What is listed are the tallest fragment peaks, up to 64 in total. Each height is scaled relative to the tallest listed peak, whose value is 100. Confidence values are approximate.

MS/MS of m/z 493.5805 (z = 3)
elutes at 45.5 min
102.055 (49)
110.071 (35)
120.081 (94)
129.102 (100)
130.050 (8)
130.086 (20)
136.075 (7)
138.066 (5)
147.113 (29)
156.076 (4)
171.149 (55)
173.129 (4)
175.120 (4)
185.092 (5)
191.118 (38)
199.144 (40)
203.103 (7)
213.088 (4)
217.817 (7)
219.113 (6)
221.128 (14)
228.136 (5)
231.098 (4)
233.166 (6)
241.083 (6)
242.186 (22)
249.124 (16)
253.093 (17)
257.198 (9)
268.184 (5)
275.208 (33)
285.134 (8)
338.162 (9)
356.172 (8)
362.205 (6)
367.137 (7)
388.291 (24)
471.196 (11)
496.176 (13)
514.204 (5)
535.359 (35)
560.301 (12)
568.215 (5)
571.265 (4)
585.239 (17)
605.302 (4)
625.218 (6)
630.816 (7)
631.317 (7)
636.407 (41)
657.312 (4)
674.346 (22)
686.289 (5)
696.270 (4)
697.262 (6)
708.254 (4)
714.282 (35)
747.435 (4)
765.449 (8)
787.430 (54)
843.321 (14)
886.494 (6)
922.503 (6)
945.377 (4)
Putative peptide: AFHDNEETFLKK
Confidence: 0.99
Share of listed intensity explained: 73%
Bonds covered: 10 of 11
Protein match: Albumin (ALB, P02768)
Location: 150-161
Residues whose order the peaks leave open: A1-F2
Annotated peaks: 147.113 y_1+; 275.208 y_2+; 388.291 y_3+; 535.359 y_4+; 268.184 y_4++; 636.407 y_5+; 765.449 y_6+; 630.816 y_10++; 219.113 b_2+; 356.172 b_3+; 471.196 b_4+; 585.239 b_5+; 714.282 b_6+; 843.321 b_7+; 129.102 y_1-H2O+; 130.086 y_1-NH3+; 257.198 y_2-H2O+; 747.435 y_6-H2O+; 338.162 b_3-H2O+; 568.215 b_5-NH3+; 696.270 b_6-H2O+; 697.262 b_6-NH3+; 191.118 a_2+; 686.289 a_6+; 203.103 int ET-CO; 213.088 int ET-H2O; 221.128 int TF-CO; 231.098 int ET; 242.186 int LK; 249.124 int TF; 253.093 int HD; 285.134 int FH; 362.205 int TFL; 367.137 int HDN; 496.176 int HDNE; 514.204 int FHDN; 102.055 immonium E; 110.071 immonium H; 120.081 immonium F; 631.317 y_10++ isotope

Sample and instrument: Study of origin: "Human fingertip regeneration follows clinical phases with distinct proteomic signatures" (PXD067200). Organism: Homo sapiens. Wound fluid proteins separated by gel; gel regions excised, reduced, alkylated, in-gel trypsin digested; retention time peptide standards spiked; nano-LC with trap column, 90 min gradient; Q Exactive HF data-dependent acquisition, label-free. Sample conditions: material: wound fluid; clinical group: fingertip amputation wound; treatment: silicone finger cap. Cleavage enzyme: trypsin. The measurements were made on Q Exactive HF.